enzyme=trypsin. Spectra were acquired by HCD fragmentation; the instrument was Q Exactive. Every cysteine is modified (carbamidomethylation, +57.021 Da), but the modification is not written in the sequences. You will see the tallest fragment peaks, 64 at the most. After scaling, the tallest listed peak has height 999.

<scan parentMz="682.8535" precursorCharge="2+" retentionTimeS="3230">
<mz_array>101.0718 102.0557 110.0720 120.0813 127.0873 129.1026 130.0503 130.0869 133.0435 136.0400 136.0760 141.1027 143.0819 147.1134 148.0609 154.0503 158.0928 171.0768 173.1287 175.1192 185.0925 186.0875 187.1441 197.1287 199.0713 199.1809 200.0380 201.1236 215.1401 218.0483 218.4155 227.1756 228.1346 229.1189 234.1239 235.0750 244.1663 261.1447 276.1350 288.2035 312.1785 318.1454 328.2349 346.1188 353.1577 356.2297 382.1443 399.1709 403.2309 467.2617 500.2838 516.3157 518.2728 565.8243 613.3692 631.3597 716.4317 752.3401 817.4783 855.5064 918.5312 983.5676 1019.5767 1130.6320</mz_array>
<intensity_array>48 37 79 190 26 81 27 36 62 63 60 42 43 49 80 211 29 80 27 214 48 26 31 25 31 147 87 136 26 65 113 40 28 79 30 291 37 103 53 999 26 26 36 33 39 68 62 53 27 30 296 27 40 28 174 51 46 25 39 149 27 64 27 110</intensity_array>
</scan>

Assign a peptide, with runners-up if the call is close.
{"SM[+15.9949]FQK[+114.0429]LPDIR": "very high"}

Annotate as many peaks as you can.
101.0718 Q immonium; 120.0813 F immonium; 158.0928 y1-NH3+; 171.0768 b2-CH4SO+; 175.1192 y1+; 201.1236 internal DI-CO; 229.1189 internal DI; 235.0750 b2+; 276.1350 internal FQ; 288.2035 y2+; 318.1454 b3-CH4SO+; 328.2349 internal K[+114.0429]L-CO; 356.2297 internal K[+114.0429]L; 382.1443 b3+; 403.2309 y3+; 500.2838 y4+; 518.2728 internal FQK[+114.0429]; 565.8243 y8++; 613.3692 y5+; 631.3597 internal FQK[+114.0429]L; 752.3401 b5+; 855.5064 y6+; 983.5676 y7+; 1130.6320 y8+

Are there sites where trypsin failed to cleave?
It has none.

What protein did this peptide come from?
DNA polymerase alpha subunit B (POLA2, Q14181), residues 208 to 217.